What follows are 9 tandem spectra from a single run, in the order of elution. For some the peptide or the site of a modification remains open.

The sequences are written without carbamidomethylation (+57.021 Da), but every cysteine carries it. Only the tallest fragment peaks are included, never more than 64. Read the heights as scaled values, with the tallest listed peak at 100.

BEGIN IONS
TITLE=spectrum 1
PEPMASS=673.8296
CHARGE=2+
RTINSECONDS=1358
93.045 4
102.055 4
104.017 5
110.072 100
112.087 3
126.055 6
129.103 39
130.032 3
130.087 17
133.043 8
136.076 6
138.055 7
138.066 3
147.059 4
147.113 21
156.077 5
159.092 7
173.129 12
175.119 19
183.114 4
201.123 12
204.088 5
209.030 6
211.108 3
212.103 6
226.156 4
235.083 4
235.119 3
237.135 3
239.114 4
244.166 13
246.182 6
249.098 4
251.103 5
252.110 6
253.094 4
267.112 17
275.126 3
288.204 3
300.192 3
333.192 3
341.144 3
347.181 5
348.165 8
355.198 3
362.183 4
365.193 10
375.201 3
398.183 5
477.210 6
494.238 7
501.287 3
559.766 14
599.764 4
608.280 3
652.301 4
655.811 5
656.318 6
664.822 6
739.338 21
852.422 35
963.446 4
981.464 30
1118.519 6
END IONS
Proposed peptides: {"LNHELSNYAER via the M+1 peak": 0.99}
Residues the ladder does not order: L1-N2, N7-Y8, A9-E10
Peak annotations: immonium E = 102.055, immonium H = 110.072, immonium R-NH3 = 112.087, immonium Y = 136.076, LS-CO internal = 173.129, y1 = 175.119, LS-H2O internal = 183.114, LS internal = 201.123, b2-NH3 = 211.108, HE-CO internal = 239.114, HE-H2O internal = 249.098, NH internal = 252.110, HE internal = 267.112, b3-H2O = 347.181, b3-NH3 = 348.165, b3 = 365.193, y3 = 375.201, b4-NH3 = 477.210, b4 = 494.238, y9 2+ = 559.766, y10-NH3 2+ = 608.280, y5 = 652.301, precursor-NH3 2+ = 664.822, y6 = 739.338, y7 = 852.422, y8-H2O = 963.446, y8 = 981.464, y9 = 1118.519

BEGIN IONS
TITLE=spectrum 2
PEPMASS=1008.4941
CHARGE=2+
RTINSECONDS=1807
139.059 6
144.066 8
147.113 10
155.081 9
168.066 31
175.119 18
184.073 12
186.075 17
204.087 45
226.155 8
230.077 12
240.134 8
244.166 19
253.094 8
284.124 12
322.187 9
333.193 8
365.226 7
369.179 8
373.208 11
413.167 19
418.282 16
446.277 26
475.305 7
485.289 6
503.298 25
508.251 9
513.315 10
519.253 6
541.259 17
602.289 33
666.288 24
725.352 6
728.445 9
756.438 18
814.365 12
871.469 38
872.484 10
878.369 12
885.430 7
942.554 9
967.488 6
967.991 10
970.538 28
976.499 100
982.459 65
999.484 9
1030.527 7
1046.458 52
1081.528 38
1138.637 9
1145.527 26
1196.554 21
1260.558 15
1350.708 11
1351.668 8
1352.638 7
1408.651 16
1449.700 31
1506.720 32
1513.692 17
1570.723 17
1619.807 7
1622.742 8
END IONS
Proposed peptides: {"LAAHDVGSTFMENEPLQR via the M+1 peak": 0.80}
Peak annotations: y1 = 175.119, b5 = 508.251, y4 = 513.315, y7 = 885.430, b10 = 999.484, y9-H2O = 1145.527, y12 = 1408.651, y14 = 1622.742

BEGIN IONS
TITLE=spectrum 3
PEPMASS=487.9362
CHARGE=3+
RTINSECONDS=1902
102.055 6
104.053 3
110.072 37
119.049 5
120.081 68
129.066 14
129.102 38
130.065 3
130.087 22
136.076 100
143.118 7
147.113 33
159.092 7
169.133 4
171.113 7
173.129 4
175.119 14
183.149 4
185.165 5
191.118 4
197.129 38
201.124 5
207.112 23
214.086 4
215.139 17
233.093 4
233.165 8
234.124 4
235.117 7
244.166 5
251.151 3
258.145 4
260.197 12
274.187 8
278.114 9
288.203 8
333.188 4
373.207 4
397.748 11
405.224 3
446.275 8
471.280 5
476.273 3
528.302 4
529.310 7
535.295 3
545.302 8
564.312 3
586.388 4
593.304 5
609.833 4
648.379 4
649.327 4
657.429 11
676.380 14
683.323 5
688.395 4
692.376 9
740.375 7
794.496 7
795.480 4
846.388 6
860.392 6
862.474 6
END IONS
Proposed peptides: {"EIYNFHANVLLK via the M+1 peak": 0.99}
Residues the ladder does not order: E1-I2, N8-L10
Peak annotations: a1 = 102.055, immonium H = 110.072, immonium F = 120.081, y1-H2O = 129.102, y1-NH3 = 130.087, immonium Y = 136.076, y1 = 147.113, a2 = 215.139, y2 = 260.197, YN internal = 278.114, y7 2+ = 397.748, y8 2+ = 471.280, y9 2+ = 528.302, y5 = 586.388, y10 2+ = 609.833, b11-NH3 2+ = 649.327, y6 = 657.429, y7 = 794.496

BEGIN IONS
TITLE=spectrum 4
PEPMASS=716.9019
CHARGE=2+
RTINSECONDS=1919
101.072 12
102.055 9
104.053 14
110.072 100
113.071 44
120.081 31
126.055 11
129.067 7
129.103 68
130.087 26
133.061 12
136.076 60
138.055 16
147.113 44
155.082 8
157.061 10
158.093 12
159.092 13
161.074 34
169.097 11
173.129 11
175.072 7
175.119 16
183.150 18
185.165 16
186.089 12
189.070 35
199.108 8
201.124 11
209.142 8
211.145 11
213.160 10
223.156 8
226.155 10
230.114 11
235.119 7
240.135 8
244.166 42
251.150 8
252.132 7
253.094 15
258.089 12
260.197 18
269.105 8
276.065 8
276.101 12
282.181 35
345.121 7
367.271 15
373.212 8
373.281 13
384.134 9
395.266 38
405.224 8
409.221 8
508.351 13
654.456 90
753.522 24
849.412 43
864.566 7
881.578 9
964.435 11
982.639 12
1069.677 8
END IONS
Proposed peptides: {"GMSSSTQVPALIIK via the M+1 peak": 0.99}
Residues the ladder does not order: G1-M2, P9-L11
Peak annotations: immonium Q = 101.072, immonium M = 104.053, y1-H2O = 129.103, y1-NH3 = 130.087, y1 = 147.113, a2 = 161.074, b2 = 189.070, b3-H2O = 258.089, y2 = 260.197, b3 = 276.101, PAL internal = 282.181, b4-H2O = 345.121, y3 = 373.281, PALI internal = 395.266, PALII internal = 508.351, y6 = 654.456, y7 = 753.522, y8-NH3 = 864.566, y8 = 881.578, y9 = 982.639

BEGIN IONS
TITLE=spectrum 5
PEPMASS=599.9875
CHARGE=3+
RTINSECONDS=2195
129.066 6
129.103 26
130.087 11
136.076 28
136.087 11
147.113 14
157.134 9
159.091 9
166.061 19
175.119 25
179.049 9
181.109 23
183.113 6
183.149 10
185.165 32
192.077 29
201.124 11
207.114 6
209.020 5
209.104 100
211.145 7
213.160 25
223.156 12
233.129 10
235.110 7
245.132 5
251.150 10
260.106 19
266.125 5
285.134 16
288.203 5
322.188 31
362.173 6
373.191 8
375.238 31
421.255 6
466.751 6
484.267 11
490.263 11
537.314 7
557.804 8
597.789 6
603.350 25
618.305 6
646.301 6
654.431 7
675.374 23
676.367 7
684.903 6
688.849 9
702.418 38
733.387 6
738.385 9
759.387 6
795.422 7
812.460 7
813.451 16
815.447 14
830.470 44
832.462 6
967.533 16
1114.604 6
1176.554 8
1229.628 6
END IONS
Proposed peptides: {"AHIVFDFHQVIDSLR via the M+1 peak": 0.99}
Residues the ladder does not order: A1-H2
Peak annotations: y1 = 175.119, a2 = 181.109, SL-H2O internal = 183.113, IV-CO internal = 185.165, SL internal = 201.124, b2 = 209.104, IV internal = 213.160, HI-CO internal = 223.156, HI internal = 251.150, HQ internal = 266.125, FH internal = 285.134, y2 = 288.203, b3 = 322.188, VFD internal = 362.173, y3 = 375.238, b4 = 421.255, y8 2+ = 484.267, y4 = 490.263, y9 2+ = 557.804, y5 = 603.350, y11 2+ = 688.849, y6 = 702.418, y12 2+ = 738.385, y7-H2O = 812.460, y7-NH3 = 813.451, y7 = 830.470, y8 = 967.533, y9 = 1114.604, y10 = 1229.628

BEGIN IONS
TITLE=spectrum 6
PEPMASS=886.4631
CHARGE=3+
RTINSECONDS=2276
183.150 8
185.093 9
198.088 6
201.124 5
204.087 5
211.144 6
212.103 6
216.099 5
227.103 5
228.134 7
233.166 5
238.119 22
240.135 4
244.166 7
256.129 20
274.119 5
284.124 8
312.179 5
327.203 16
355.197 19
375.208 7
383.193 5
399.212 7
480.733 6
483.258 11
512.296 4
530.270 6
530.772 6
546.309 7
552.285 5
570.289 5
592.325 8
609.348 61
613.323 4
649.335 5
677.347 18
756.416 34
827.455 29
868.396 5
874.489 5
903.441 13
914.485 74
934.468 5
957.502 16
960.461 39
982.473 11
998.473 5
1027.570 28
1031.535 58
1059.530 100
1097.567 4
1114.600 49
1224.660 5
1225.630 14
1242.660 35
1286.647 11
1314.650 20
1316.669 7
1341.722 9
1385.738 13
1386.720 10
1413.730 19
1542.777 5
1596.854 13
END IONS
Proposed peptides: {"LRFEMPEGVPSAVQSLSAFPLSHR via the M+2 peak": 0.99}
Residues the ladder does not order: L1-E4, P6-E7, P10-A12, H23-R24
Peak annotations: PL-CO internal = 183.150, PS internal = 185.093, QS-H2O internal = 198.088, SL internal = 201.124, PL internal = 211.144, QS internal = 216.099, PE internal = 227.103, VQ internal = 228.134, PSA-H2O internal = 238.119, PSA internal = 256.129, PEG internal = 284.124, y2 = 312.179, VPSA internal = 355.197, PEGV internal = 383.193, y3 = 399.212, b8 2+ = 480.733, PSAVQ internal = 483.258, y4 = 512.296, b9 2+ = 530.270, b9 2+ M+1 = 530.772, b4 = 546.309, b10-NH3 2+ = 570.289, y5-NH3 = 592.325, y5 = 609.348, y11-NH3 2+ = 613.323, b5 = 677.347, y6 = 756.416, y7 = 827.455, b7 = 903.441, y8 = 914.485, b8 = 960.461, y9 = 1027.570, a9 = 1031.535, b9 = 1059.530, y10-NH3 = 1097.567, y10 = 1114.600, y11-H2O = 1224.660, y11-NH3 = 1225.630, y11 = 1242.660, b12 = 1314.650, y12 = 1341.722, b13 = 1413.730, y15 = 1596.854

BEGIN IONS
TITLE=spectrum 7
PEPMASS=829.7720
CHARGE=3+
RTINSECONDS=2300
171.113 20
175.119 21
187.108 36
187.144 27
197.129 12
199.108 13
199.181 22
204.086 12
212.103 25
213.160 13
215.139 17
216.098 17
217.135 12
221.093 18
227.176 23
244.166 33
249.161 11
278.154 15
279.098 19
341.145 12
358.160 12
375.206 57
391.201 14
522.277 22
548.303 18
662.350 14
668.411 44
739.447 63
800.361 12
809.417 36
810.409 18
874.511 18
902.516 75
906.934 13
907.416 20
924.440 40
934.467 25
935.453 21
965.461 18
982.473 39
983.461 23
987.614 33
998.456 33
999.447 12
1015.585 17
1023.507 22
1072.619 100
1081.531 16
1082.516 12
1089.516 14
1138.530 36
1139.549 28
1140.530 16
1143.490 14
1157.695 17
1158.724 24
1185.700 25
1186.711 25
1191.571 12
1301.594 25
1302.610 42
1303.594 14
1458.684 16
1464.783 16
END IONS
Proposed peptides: {"RILVADAYLGIYDVDFNSNTVK via the M+1 peak": 0.99}
Residues the ladder does not order: R1-D6, S18-K22
Peak annotations: y5 = 548.303, y6 = 662.350, b6 = 668.411, b7 = 739.447, y7 = 809.417, a8 = 874.511, b8 = 902.516, y8-NH3 = 907.416, y8 = 924.440, b9 = 1015.585, y9 = 1023.507, b10 = 1072.619, y10 = 1138.530, b11 = 1185.700, b11 M+1 = 1186.711, y11 = 1301.594

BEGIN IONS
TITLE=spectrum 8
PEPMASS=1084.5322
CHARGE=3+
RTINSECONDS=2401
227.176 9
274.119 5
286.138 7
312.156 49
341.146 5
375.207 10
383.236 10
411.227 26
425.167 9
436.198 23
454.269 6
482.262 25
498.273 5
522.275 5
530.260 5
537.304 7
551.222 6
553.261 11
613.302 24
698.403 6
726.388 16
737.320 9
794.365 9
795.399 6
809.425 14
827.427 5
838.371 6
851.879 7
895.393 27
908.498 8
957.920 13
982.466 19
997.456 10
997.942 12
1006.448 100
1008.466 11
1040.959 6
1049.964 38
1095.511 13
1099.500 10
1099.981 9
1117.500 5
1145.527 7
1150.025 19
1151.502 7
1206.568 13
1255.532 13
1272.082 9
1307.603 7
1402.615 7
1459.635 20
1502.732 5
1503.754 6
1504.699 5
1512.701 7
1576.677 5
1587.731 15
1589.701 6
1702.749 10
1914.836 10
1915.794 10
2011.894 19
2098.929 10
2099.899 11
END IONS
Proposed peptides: {"IIPVDVAMLTVSPPDDKGFCSLGTSVDCTR via the M+1 peak": 0.99}
Residues the ladder does not order: P3-V6, P14-D15, S25-V26, C28-R30
Peak annotations: b2 = 227.176, DVA internal = 286.138, PVD internal = 312.156, PVDV internal = 411.227, PPDD internal = 425.167, y3 = 436.198, PVDVA internal = 482.262, y4 = 551.222, PPDDK internal = 553.261, PVDVAM internal = 613.302, y6 = 737.320, y14 2+ = 794.365, y7 = 838.371, y15 2+ = 851.879, y8 = 895.393, y17 2+ = 957.920, y18-H2O 2+ = 997.456, y18-NH3 2+ = 997.942, y18 2+ = 1006.448, y9 = 1008.466, y19-H2O 2+ = 1040.959, y19 2+ = 1049.964, y10 = 1095.511, y20 2+ = 1099.500, y21 2+ = 1150.025, y22 2+ = 1206.568, y11 = 1255.532, y23 2+ = 1272.082, y24 2+ = 1307.603, y12 = 1402.615, y13 = 1459.635, y28 2+ = 1512.701, y14 = 1587.731, y15 = 1702.749, y17 = 1914.836, y18 = 2011.894, y19 = 2098.929

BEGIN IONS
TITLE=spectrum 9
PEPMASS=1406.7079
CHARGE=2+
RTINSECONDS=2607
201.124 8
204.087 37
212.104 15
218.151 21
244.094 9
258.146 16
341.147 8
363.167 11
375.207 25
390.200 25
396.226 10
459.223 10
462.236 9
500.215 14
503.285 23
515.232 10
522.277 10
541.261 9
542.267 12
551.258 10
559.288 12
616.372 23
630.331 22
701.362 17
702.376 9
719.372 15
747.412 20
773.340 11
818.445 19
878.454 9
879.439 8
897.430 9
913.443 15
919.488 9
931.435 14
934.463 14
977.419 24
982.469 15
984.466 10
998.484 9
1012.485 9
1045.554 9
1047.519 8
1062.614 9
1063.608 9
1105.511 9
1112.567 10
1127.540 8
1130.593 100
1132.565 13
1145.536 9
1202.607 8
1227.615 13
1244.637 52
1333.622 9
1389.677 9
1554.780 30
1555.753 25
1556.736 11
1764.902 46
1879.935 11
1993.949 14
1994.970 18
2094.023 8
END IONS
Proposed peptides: {"SLGVGYAAVDN[Deamidated]PIFYNPNTAMLLGDAK": 0.45, "SLGVGYAAVDNPIFYNPNTAMLLGDAK via the M+1 peak": 0.45}
The 1 Da shift has two readings: isotope or deamidation.
Peak annotations, assuming the first: b2 = 201.124, NP internal = 212.104, y2 = 218.151, GDA internal = 244.094, b3 = 258.146, GYAA internal = 363.167, y4 = 390.200, b5-H2O = 396.226, y5 = 503.285, PNTAM internal = 515.232, b6-H2O = 559.288, y6 = 616.372, b7-H2O = 630.331, b8-H2O = 701.362, b8 = 719.372, y7 = 747.412, b9 = 818.445, y9 = 919.488, y19 2+ = 1047.519, b12-H2O = 1127.540, y11 = 1130.593, y12-NH3 = 1227.615, y12 = 1244.637, y13-H2O = 1389.677, y14 = 1554.780, y16 = 1764.902, y17 = 1879.935, b19 = 1994.970, y19 = 2094.023

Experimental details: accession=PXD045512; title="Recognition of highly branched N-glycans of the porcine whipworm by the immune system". Biological source: Trichuris suis. The study characterises N-glycans of the porcine whipworm Trichuris suis and tests their recognition by lectins, C-reactive protein and infected pig sera using a natural glycan microarray. The deposited LC-MS/MS run is a proteomic identification of a selected SDS-PAGE gel band from worm material. SDS-PAGE band excised, reduced, alkylated, in-gel trypsin digestion; nano-LC on Acclaim PepMap C18 (25 cm) with acetonitrile/formic acid gradient; Q Exactive HF Orbitrap, positive mode, top-10 HCD data-dependent acquisition. Digestion enzyme: trypsin.